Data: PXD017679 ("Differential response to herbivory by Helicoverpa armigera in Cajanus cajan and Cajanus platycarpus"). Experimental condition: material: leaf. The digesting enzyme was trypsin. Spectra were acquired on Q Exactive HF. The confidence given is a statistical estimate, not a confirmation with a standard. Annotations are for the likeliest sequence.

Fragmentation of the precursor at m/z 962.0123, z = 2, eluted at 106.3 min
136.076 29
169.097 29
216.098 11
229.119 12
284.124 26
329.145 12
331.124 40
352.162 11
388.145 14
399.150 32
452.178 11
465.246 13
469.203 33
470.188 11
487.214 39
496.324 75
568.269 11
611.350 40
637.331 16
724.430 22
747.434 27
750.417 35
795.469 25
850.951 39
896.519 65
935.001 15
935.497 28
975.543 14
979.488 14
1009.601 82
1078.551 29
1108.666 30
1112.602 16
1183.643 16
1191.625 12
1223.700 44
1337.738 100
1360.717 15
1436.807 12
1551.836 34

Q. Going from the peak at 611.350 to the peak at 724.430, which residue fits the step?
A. Difference 113.080, in line with leucine or isoleucine (L/I) (residue mass 113.084).

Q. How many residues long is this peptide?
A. Its length is 18 residues.

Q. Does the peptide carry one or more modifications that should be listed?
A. No.

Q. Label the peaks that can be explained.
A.
ion	m/z
y4	496.324
y5	611.350
y6	724.430
y7	795.469
y8	896.519
y9	1009.601
y10	1108.666
y11	1223.700
y12	1337.738
y13	1436.807
y14	1551.836
b5	487.214
b5-18	469.203
b5-17	470.188
b6-18	568.269
internal SQ	216.098
internal ID	229.119
internal DVN	329.145
internal SQD	331.124
internal DHV	352.162
internal GSQD	388.145
internal IDHV	465.246

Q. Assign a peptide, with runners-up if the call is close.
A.
* VGSQDVNDVLTAIDHVIK (99%)
Probable co-eluting peptide: EGSITSIQAVYVPADDLTDPAPATTFAHLDATTVLSR, charge 4, m/z 961.74; its peaks: y7 747.434, y9 975.543, y10 1112.602, y11 1183.643